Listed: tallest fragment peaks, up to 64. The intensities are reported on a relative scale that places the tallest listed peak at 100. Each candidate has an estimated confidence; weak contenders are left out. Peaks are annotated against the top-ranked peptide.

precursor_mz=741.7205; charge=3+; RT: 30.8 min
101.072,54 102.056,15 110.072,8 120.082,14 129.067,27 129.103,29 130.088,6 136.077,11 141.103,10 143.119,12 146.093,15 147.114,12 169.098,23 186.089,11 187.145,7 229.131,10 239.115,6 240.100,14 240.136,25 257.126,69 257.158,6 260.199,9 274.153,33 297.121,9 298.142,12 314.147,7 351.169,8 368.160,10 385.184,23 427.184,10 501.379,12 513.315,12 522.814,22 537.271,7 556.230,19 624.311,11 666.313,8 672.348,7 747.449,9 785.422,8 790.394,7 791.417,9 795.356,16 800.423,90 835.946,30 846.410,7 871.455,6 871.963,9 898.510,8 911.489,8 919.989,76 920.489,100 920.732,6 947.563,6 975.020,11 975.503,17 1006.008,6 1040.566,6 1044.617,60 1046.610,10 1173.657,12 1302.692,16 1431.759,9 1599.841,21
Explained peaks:
147.114  y1
260.199  y2
187.145  y3++
501.379  y4
747.449  y6
947.563  y8
1044.617  y9
522.814  y9++
1173.657  y10
1431.759  y12
1599.841  y14
800.423  y14++
835.946  y15++
871.455  y16++
919.989  y17++
129.067  b2
257.126  b3
385.184  b4
624.311  b7
129.103  y1-H2O
130.088  y1-NH3
791.417  y14-H2O++
975.020  y18-H2O++
975.503  y18-NH3++
239.115  b3-H2O
240.100  b3-NH3
368.160  b4-NH3
101.072  a2
229.131  a3
141.103  int(PA-CO)
169.098  int(PA)
186.089  int(GQ)
240.136  int(PAA)
298.142  int(PAE)
314.147  int(GQQ)
427.184  int(PAEE)
537.271  int(PAAPAE)
556.230  int(PAEEE)
102.056  immonium E
871.963  y16++ M+1
920.489  y17++ M+1
Peptide call: AGQQPAAPAEEEPSLMDKILK
Probability correct: 99%
Modified residues: none; Elemental formula: C96H159N25O33S; Precursor error: +6.5 ppm; Bond coverage: 15 of 20; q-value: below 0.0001; Stretches of unproven order: A1-G2, P8-A9, S14-L15, M16-D17

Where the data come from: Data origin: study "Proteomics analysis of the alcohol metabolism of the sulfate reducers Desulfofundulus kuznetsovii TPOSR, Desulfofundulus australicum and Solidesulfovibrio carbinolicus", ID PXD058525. Label-free proteomics of sulfate-reducing bacteria grown on different alcohols as electron donors, with lactate as a non-alcohol control, to identify the alcohol dehydrogenases and aldehyde oxidoreductases used. Desulfofundulus kuznetsovii TPOSR was grown on methanol, ethanol, propanediols, butanol, pentanol and heptanol, with and without cobalt and vitamin B12. Desulfofundulus australicum and Solidesulfovibrio carbinolicus were grown on methanol, ethanol and lactate, in biological triplicates. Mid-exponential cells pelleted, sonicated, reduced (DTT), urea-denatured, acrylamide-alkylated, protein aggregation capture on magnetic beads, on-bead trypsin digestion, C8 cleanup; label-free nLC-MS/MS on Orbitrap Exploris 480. Recorded for this sample: material: cells; genotype: wild type; treatment: electron donor: methanol; dose: 20 mM; medium: sulfate basal medium with cobalt and vitamin B12; time: mid-exponential phase. Proteins were digested with trypsin. The instrument in this experiment was Orbitrap Exploris 480; ions were fragmented by HCD.